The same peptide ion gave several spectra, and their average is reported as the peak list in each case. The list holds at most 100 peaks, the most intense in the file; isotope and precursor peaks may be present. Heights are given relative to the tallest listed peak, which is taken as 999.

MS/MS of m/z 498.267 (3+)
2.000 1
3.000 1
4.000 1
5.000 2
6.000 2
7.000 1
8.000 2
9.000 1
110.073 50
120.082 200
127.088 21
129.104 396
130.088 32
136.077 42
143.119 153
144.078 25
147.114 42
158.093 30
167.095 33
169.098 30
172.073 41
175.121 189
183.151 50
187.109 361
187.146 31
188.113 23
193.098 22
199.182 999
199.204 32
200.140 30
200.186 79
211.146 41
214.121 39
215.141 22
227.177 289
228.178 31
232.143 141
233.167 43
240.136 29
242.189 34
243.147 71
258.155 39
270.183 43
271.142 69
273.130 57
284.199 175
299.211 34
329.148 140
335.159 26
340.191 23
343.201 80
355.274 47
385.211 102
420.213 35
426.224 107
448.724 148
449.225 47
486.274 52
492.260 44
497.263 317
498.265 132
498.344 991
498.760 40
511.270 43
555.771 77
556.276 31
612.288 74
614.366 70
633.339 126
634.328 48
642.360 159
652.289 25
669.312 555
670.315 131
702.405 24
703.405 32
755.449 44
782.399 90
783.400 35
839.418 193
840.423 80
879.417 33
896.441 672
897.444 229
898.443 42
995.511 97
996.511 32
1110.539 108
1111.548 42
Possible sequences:
- LLGVDVGGIGDAH(cam)GR (98%)
Modifications: carbamidomethylation on H13
Molecular formula: C63H105N21O21
Cleavages seen: 12 of 14
Source protein: Nitrite reductase (NADH) large subunit (nirB, P08201)
Residues: 325-339
Taxon: Escherichia coli
Order not fixed by the main ion series: D11-A12
Identified fragments:
m/z 110.073: imm H
m/z 158.093: y1-NH3
m/z 175.121: y1
m/z 199.182: a2
m/z 200.186: a2 13C
m/z 214.121: internal VGG
m/z 227.177: b2
m/z 228.178: b2 13C
m/z 232.143: y2
m/z 270.183: internal LGV
m/z 284.199: b3
m/z 329.148: internal DVGG
m/z 335.159: y6++
m/z 385.211: internal LGVD
m/z 420.213: y8++
m/z 426.224: y3
m/z 448.724: y9++
m/z 449.225: y9++ 13C
m/z 498.265: prec+++
m/z 555.771: y11++
m/z 556.276: y11++ 13C
m/z 612.288: y5
m/z 652.289: y6-NH3
m/z 669.312: y6
m/z 670.315: y6 13C
m/z 782.399: y7
m/z 783.400: y7 13C
m/z 839.418: y8
m/z 840.423: y8 13C
m/z 879.417: y9-NH3
m/z 896.441: y9
m/z 897.444: y9 13C
m/z 898.443: y9 13C2
m/z 995.511: y10
m/z 996.511: y10 13C
m/z 1110.539: y11
m/z 1111.548: y11 13C

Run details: Organism(s): Escherichia coli. The method of fragmentation was HCD.